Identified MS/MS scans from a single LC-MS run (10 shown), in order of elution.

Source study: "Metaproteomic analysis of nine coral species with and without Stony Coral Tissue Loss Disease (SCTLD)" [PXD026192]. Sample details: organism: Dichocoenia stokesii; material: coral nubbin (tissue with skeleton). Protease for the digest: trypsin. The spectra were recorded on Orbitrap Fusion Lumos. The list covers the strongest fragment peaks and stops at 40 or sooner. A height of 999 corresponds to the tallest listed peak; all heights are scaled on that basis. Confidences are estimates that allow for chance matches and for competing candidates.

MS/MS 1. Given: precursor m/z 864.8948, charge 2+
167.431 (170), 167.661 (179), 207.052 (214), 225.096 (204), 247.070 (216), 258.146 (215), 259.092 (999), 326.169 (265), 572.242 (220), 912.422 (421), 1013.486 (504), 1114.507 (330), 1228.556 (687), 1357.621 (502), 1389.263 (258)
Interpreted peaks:
- y7+, 912.422
- y8+, 1013.486
- y9+, 1114.507
- y10+, 1228.556
- y11+, 1357.621
- b2+, 259.092
- y2-H2O+, 258.146
Ranking:
- EELENTTSEYEKEK: good
Monoisotopic mass: 1727.7738 Da
Explained intensity: 68%
Neutral mass: 1727.775 Da
Residues whose order the peaks leave open: S8-K14

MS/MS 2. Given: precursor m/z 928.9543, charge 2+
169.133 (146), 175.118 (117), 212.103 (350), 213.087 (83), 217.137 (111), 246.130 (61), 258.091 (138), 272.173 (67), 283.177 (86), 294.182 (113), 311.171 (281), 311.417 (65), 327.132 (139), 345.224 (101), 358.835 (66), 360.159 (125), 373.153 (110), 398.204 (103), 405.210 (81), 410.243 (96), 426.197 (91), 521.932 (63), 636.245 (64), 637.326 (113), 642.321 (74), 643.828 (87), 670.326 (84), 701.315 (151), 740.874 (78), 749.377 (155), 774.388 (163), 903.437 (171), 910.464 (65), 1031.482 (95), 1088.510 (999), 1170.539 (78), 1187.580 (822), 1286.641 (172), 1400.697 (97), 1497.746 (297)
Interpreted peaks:
- y1+, 175.118
- y3+, 345.224
- y5+, 637.326
- y6+, 774.388
- y7+, 903.437
- y8+, 1031.482
- y9+, 1088.510
- y10+, 1187.580
- y11+, 1286.641
- y11++, 643.828
- y12+, 1400.697
- y13+, 1497.746
- y13++, 749.377
- b3+, 360.159
- b6+, 670.326
- a2+, 217.137
- internal PN, 212.103
- internal DP, 213.087
- internal PNV, 311.171
- internal DPN, 327.132
- internal DPNV, 426.197
Ranking:
- IMDPNVVGQEHYEVAR: firm
Monoisotopic mass: 1855.8887 Da
Explained intensity: 73%
Neutral mass: 1855.894 Da
Residues whose order the peaks leave open: I1-D3, Y12-E13, V14-A15

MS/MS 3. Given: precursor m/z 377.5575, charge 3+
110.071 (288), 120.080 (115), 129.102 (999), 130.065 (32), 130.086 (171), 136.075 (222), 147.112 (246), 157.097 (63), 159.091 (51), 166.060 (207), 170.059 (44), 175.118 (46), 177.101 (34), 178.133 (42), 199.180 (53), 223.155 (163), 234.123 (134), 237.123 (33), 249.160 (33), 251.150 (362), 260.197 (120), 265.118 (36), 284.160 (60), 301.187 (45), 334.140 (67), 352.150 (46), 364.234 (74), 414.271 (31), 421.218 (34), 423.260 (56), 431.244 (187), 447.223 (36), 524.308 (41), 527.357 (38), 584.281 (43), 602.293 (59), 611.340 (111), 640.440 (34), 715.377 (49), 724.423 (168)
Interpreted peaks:
- y1+, 147.112
- y2+, 260.197
- y3+, 423.260
- y4+, 524.308
- y5+, 611.340
- y6+, 724.423
- y7++, 431.244
- b2+, 157.097
- y1-NH3+, 130.086
- a2+, 129.102
- internal IH-CO, 223.155
- internal TY-CO, 237.123
- internal IH, 251.150
- internal TY, 265.118
- internal STY-H2O, 334.140
- internal STY, 352.150
- internal IHL, 364.234
- immonium H, 110.071
- immonium Y, 136.075
Ranking:
- GVIHLSTYLK: firm
Monoisotopic mass: 1129.6495 Da
Explained intensity: 74%
Neutral mass: 1129.651 Da
Residues whose order the peaks leave open: G1-V2

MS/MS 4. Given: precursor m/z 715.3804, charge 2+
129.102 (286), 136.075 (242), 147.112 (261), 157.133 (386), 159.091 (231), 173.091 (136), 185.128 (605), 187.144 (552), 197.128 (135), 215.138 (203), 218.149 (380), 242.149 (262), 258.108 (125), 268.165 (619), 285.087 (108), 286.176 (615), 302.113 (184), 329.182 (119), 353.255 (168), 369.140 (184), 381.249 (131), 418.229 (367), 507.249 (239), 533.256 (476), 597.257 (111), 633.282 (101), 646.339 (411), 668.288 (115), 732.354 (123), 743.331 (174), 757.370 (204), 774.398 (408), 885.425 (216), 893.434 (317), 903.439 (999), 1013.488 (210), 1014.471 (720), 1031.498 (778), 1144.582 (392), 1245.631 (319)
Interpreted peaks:
- y1+, 147.112
- y2+, 218.149
- y4+, 418.229
- y5+, 533.256
- y6+, 646.339
- y7+, 774.398
- y8+, 903.439
- y9+, 1031.498
- y10+, 1144.582
- y11+, 1245.631
- b2+, 185.128
- b3+, 286.176
- y1-H2O+, 129.102
- y3-H2O+, 329.182
- y7-NH3+, 757.370
- y8-H2O+, 885.425
- y9-H2O+, 1013.488
- y9-NH3+, 1014.471
- y9-H2O++, 507.249
- b3-H2O+, 268.165
- b4-H2O+, 381.249
- a2+, 157.133
- internal AT, 173.091
- internal TL-CO, 187.144
- internal TL-H2O, 197.128
- internal TL, 215.138
- internal LQ, 242.149
- internal QE, 258.108
Ranking:
- LATLQEQLDAEAK: firm
Monoisotopic mass: 1428.7460 Da
Explained intensity: 84%
Neutral mass: 1428.746 Da
Residues whose order the peaks leave open: L1-A2, A10-E11

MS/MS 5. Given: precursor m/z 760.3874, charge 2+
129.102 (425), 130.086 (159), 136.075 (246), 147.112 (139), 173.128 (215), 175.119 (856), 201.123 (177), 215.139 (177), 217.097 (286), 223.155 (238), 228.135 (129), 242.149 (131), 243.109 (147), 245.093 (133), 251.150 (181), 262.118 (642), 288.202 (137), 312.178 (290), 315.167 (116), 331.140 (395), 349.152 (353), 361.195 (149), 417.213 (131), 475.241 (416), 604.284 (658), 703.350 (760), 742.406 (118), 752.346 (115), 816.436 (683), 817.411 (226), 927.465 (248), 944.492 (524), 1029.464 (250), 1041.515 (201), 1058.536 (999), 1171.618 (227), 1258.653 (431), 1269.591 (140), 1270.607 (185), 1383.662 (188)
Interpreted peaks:
- y1+, 175.119
- y2+, 312.178
- y3+, 475.241
- y4+, 604.284
- y5+, 703.350
- y6+, 816.436
- y7+, 944.492
- y8+, 1058.536
- y9+, 1171.618
- y10+, 1258.653
- b2+, 262.118
- b3+, 349.152
- y7-NH3+, 927.465
- y8-NH3+, 1041.515
- b2-NH3+, 245.093
- b3-H2O+, 331.140
- internal SL-CO, 173.128
- internal SL, 201.123
- internal LN, 228.135
- internal QL, 242.149
- internal NQ, 243.109
- internal NSL, 315.167
- immonium Y, 136.075
Ranking:
- FNSLNQLVEYHR: firm
Monoisotopic mass: 1518.7579 Da
Explained intensity: 73%
Neutral mass: 1518.760 Da
Residues whose order the peaks leave open: F1-N2

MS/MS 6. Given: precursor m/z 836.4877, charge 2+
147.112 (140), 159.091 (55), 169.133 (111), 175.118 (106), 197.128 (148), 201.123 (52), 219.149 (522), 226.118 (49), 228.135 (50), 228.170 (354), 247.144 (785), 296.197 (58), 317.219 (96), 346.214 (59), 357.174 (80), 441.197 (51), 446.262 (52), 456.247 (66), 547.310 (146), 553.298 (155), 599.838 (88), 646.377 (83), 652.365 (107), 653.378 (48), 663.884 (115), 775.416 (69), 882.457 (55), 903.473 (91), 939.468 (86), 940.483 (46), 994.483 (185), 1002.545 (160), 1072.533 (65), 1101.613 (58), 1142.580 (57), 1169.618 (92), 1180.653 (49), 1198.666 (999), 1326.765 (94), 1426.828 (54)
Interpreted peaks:
- y1+, 147.112
- y3+, 317.219
- y4+, 446.262
- y5+, 547.310
- y6+, 646.377
- y7+, 775.416
- y8+, 903.473
- y9+, 1002.545
- y10+, 1101.613
- y11+, 1198.666
- y11++, 599.838
- y12+, 1326.765
- y12++, 663.884
- b2+, 247.144
- b3+, 346.214
- y11-H2O+, 1180.653
- a2+, 219.149
- internal PV-CO, 169.133
- internal PV, 197.128
- internal VT, 201.123
- internal VQ, 228.135
- internal VK, 228.170
- internal PVV, 296.197
- internal VQE, 357.174
- internal VVQE, 456.247
- internal PVVQE, 553.298
- internal PVVQEV, 652.365
Ranking:
- FVVKPVVQEVTEGIK: firm
Monoisotopic mass: 1670.9607 Da
Explained intensity: 83%
Neutral mass: 1670.961 Da
Residues whose order the peaks leave open: F1-V2, G13-I14

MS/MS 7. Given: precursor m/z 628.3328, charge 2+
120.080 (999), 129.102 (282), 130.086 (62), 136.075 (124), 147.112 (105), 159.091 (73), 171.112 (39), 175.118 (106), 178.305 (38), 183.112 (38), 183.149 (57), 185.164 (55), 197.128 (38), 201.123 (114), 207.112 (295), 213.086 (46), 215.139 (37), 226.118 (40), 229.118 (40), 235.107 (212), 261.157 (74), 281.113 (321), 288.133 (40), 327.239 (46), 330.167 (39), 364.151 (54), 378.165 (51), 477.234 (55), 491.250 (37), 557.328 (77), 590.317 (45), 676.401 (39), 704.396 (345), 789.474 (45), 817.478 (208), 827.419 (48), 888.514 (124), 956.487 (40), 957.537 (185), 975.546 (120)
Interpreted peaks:
- y2+, 281.113
- b3+, 327.239
- b5+, 557.328
- b6+, 704.396
- b7+, 817.478
- b8+, 888.514
- b9+, 975.546
- b9-H2O+, 957.537
- a6+, 676.401
- internal VT-H2O, 183.112
- internal VT, 201.123
- internal SF-CO, 207.112
- internal SF, 235.107
- internal FI, 261.157
- internal VTE, 330.167
- internal TEF, 378.165
- internal VTEF, 477.234
- internal TEFI, 491.250
- immonium F, 120.080
Ranking:
- KVVTEFIASFD: firm
Monoisotopic mass: 1254.6496 Da
Explained intensity: 70%
Neutral mass: 1254.651 Da
Residues whose order the peaks leave open: K1-V3, T4-E5, F10-D11

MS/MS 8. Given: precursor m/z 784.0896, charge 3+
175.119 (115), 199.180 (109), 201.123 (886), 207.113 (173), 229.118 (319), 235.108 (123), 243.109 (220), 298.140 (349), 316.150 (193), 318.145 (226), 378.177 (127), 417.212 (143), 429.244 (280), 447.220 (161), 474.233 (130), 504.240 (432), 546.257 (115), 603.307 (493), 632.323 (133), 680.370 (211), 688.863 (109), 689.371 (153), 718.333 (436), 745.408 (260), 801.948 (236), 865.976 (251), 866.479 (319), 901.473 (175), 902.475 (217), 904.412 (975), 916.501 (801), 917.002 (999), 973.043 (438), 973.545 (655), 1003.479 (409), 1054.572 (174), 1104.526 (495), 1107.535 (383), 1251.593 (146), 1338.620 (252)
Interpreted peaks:
- y1+, 175.119
- y6+, 680.370
- y11+, 1107.535
- y12++, 632.323
- y13++, 688.863
- y14++, 745.408
- y15++, 801.948
- y16++, 865.976
- y17++, 916.501
- y18++, 973.043
- y19++, 1054.572
- b3+, 243.109
- internal SDL-H2O, 298.140
- internal SDL, 316.150
- y13++ isotope, 689.371
- y16++ isotope, 866.479
- y17++ isotope, 917.002
- y18++ isotope, 973.545
Ranking:
- GANYLTQILLRPGASDLTGSFR: firm
Monoisotopic mass: 2349.2441 Da
Explained intensity: 47%
Neutral mass: 2349.247 Da
Residues whose order the peaks leave open: G1-N3, P12-D16, L17-F21

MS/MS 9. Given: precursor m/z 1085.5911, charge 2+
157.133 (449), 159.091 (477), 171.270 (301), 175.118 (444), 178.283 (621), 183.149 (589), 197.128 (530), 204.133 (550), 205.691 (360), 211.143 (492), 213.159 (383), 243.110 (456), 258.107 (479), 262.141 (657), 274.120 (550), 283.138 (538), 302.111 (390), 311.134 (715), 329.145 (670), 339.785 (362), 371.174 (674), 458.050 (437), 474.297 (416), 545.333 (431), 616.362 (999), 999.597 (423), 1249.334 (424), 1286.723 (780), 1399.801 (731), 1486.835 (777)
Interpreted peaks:
- y2+, 262.141
- y4+, 474.297
- y5+, 545.333
- y6+, 616.362
- y10+, 999.597
- y13+, 1286.723
- y14+, 1399.801
- y15+, 1486.835
- b3+, 258.107
- b4+, 329.145
- b4-H2O+, 311.134
- internal VI, 213.159
- internal NQ, 243.110
Ranking:
- EGAAINQSLSSLGNVIAALVDK: good
Monoisotopic mass: 2169.1641 Da
Explained intensity: 49%
Neutral mass: 2169.168 Da
Residues whose order the peaks leave open: E1-A3, I5-Q7, S10-L12, G13-I16, L19-V20, D21-K22

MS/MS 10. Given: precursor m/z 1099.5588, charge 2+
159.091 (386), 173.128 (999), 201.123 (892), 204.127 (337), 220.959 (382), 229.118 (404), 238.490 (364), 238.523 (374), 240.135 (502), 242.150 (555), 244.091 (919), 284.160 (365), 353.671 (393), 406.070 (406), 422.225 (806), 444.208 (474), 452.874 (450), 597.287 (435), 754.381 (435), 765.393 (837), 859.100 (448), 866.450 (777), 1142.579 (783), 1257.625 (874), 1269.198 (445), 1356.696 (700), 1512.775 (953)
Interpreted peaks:
- y4+, 422.225
- y7+, 765.393
- y8+, 866.450
- y10+, 1142.579
- y11+, 1257.625
- y12+, 1356.696
- y14+, 1512.775
- b2+, 201.123
- b4+, 444.208
- a2+, 173.128
- internal DL, 229.118
- internal LQ, 242.150
- internal QD, 244.091
Ranking:
- SLQDLEGVVDYLTTEISTSK: good
Monoisotopic mass: 2197.1002 Da
Explained intensity: 64%
Neutral mass: 2197.103 Da
Residues whose order the peaks leave open: S1-L2, Q3-D4, L5-E6, G7-V8, Y11-L12, T14-I16, S17-K20